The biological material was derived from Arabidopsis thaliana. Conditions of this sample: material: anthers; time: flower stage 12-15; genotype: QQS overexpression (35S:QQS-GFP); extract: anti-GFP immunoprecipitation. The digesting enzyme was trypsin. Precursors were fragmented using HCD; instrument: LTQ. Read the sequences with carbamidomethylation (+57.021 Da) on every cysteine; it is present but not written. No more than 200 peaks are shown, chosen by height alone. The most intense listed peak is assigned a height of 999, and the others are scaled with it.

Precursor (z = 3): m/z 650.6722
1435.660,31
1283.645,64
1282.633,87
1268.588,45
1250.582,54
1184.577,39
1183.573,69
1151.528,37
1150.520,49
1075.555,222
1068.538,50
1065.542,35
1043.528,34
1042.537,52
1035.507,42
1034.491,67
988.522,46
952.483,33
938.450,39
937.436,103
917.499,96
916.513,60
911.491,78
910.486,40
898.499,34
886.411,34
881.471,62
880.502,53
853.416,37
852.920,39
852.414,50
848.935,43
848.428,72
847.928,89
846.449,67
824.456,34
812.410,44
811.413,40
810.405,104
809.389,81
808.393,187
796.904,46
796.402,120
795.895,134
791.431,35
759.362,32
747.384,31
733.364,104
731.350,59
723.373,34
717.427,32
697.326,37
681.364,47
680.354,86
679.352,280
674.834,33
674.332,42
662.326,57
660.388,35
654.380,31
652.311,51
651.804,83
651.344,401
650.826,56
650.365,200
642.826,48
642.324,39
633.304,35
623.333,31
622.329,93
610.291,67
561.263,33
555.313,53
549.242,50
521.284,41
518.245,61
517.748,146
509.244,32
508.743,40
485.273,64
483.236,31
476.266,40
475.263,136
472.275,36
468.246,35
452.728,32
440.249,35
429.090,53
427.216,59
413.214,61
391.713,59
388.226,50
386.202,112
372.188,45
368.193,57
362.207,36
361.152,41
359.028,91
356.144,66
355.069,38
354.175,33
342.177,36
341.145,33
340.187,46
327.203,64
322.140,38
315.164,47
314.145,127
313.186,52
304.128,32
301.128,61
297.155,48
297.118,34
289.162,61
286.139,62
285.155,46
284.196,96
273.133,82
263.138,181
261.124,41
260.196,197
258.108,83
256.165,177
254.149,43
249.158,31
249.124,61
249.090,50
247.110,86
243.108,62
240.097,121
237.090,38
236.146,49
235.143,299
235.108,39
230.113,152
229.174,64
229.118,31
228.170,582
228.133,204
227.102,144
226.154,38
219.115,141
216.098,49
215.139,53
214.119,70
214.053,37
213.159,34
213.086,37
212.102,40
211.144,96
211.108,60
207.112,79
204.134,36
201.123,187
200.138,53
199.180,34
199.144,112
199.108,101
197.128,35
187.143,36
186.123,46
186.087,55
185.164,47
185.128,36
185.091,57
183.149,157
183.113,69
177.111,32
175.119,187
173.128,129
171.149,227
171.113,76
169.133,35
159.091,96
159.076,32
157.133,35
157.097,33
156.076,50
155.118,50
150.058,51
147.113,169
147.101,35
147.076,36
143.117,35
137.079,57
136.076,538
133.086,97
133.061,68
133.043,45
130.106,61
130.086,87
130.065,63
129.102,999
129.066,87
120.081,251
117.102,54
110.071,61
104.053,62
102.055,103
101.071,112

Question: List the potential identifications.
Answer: YVVKPIESPEEGFSVNR - almost certain, 99%

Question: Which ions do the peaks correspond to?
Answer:
ion	m/z
imm(E)	102.055
imm(F)	120.081
imm(Y)	136.076
imm(Y) 13C	137.079
y1	175.119
a2	235.143
a2 13C	236.146
b2	263.138
y2	289.162
internal-PIE	340.187
internal-PEE	356.144
b3	362.207
y3	388.226
internal-PIES	427.216
y4	475.263
y4 13C	476.266
y9-H2O(2+)	508.743
y9-H2O(2+) 13C	509.244
y9(2+)	517.748
y9(2+) 13C	518.245
y10(2+)	561.263
y5	622.329
y5 13C	623.333
y6-NH3	662.326
y6	679.352
y6 13C	680.354
y7	808.393
y7 13C	809.389
b8-H2O	898.499
b8	916.513
y8	937.436
y9	1034.491

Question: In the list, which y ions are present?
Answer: y1, y2, y3, y4, y5, y6, y7, y8, y9 and y10.

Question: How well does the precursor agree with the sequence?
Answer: Referenced to the computed m/z of 650.6704, the error is +2.7 ppm.